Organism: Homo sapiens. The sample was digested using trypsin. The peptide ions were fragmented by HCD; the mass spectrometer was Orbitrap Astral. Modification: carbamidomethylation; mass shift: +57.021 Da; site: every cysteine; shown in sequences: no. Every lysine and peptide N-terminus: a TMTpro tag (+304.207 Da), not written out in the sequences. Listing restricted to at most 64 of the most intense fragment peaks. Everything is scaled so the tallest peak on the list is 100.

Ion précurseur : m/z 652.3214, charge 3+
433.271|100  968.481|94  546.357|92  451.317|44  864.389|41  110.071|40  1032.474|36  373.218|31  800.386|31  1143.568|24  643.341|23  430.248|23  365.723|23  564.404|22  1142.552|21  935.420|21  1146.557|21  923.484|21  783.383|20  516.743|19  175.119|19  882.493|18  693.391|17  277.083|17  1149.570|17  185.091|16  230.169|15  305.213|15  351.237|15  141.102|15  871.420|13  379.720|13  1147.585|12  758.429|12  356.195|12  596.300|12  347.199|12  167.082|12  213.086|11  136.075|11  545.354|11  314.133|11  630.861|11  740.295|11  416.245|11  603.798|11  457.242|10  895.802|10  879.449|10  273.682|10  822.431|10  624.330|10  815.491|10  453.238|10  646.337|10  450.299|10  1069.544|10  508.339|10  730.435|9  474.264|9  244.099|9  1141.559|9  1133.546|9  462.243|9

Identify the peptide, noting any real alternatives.
QLM[Oxidation]ETPANEM[Oxidation]TPTR
Conf.: 0.99

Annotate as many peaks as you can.
y1 +R at 175.119; y3 +PT at 373.218; y4 +T at 474.264; y7 +NEM[Oxidation] at 864.389; y8 +A at 935.420; y9 +P at 1032.474; y9(2+) at 516.743; b1 +Q at 433.271; b2 +L at 546.357; b3 +M[Oxidation] at 693.391; b4 +E at 822.431; b5 +T at 923.484; y3-NH3 at 356.195; y4-NH3 at 457.242; y7-CH4SO at 800.386; y8-CH4SO at 871.420; y9-CH4SO at 968.481; b4-CH4SO at 758.429; intact tag at 305.213